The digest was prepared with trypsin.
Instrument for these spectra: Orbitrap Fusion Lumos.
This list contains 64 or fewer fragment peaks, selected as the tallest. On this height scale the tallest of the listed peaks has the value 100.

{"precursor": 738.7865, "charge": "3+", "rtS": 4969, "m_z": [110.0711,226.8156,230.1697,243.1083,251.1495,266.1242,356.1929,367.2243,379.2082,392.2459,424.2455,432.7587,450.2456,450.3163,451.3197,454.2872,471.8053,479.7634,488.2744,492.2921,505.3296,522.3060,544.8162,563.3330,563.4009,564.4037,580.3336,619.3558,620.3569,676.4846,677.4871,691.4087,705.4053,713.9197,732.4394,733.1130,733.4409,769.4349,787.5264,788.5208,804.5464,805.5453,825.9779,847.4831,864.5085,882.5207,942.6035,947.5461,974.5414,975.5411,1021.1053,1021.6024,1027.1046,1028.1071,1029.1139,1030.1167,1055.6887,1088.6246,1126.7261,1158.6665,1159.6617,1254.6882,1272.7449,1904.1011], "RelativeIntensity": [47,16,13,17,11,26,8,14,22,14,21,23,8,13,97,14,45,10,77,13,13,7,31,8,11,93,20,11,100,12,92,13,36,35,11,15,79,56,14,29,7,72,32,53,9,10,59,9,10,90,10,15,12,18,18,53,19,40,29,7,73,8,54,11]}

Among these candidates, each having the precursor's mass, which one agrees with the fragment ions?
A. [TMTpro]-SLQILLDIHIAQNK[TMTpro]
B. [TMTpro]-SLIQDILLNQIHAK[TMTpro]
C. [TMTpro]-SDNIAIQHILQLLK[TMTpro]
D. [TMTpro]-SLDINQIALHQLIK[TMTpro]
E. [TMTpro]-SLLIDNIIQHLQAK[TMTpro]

D, namely [TMTpro]-SLDINQIALHQLIK[TMTpro]. Series b and y, matched ions: 4 for A, 4 for B, 9 for C, 21 for D and 4 for E.

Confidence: 99%
Labelled peaks:
110.0711	H immonium
243.1083	int NQ
251.1495	int LH
266.1242	int HQ
356.1929	int INQ
379.2082	int LHQ
392.2459	b1
450.2456	int ALHQ
451.3197	y1
471.8053	y5^2
492.2921	int LHQL
505.3296	b2
564.4037	y2
620.3569	b3
677.4871	y3
705.4053	b10^2
733.1130	precursor-NH3^3
733.4409	b4
769.4349	b11^2
788.5208	y4-NH3
805.5453	y4
825.9779	b12^2
847.4831	b5
882.5207	b13^2
942.6035	y5
947.5461	a6
975.5411	b6
1055.6887	y6
1088.6246	b7
1126.7261	y7
1159.6617	b8
1272.7449	b9